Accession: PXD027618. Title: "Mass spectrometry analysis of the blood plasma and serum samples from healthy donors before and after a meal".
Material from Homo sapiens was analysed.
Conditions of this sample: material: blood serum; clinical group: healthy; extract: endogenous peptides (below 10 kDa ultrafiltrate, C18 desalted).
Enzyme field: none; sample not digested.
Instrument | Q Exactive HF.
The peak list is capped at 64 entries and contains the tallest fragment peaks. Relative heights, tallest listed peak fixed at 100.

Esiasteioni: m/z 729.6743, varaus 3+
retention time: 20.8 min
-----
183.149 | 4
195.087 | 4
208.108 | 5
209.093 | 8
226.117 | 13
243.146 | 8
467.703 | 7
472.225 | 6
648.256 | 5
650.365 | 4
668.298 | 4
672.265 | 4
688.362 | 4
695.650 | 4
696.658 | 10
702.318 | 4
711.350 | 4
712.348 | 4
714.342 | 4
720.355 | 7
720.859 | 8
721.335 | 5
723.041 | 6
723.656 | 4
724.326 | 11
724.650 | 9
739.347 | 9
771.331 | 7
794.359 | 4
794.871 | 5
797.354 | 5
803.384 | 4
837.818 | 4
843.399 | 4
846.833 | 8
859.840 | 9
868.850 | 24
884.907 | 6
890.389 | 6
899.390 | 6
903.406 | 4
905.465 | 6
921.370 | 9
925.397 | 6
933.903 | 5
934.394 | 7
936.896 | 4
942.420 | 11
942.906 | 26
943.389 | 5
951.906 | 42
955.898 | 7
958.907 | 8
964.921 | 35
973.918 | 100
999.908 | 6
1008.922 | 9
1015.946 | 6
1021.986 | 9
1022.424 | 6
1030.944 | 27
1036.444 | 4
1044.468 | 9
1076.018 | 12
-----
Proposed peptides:
1. VGFDYQGKTEKHESQRDY (very likely)
Modified residues: none
Chemical formula: C95H139N27O33
Calculated monoisotopic mass: 2186.0029 Da
Precursor mass error: -0.8 ppm
Measured neutral mass: 2186.001 Da
Ion assignments: 467.703 -> y7++, 668.298 -> y5, 702.318 -> y11-NH3++, 723.656 -> precursor-H2O+++, 739.347 -> y12++, 794.359 -> y13-H2O++, 794.871 -> b14-H2O++, 797.354 -> y6, 803.384 -> y13++, 884.907 -> y14++, 933.903 -> y15-NH3++, 934.394 -> y7, 942.420 -> y15++, 1015.946 -> y16++, 1044.468 -> y17++